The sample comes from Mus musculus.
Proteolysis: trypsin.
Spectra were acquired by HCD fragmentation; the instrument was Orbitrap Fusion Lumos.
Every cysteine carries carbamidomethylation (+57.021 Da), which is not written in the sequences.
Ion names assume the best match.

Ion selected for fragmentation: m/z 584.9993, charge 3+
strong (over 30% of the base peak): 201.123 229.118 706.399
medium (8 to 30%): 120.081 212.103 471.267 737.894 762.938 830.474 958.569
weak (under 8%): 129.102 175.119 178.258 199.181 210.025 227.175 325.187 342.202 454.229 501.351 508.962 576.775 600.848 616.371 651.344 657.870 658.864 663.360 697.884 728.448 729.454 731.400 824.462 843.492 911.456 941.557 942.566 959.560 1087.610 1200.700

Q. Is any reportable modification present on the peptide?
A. None to report.

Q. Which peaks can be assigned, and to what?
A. 175.119 = y1; 199.181 = int II-CO; 201.123 = a2; 212.103 = int PN; 227.175 = int II; 229.118 = b2; 325.187 = int IPN; 342.202 = b3; 454.229 = int PNIE; 471.267 = y8-NH3++; 501.351 = y4; 508.962 = y13+++; 600.848 = y10++; 616.371 = y5; 657.870 = y11++; 697.884 = y12-NH3++; 706.399 = y12++; 731.400 = y6; 762.938 = y13++; 830.474 = y7; 958.569 = y8; 1087.610 = y9; 1200.700 = y10

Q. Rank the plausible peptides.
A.
- DIIPNIEKVDDVVKR	very strong, 99%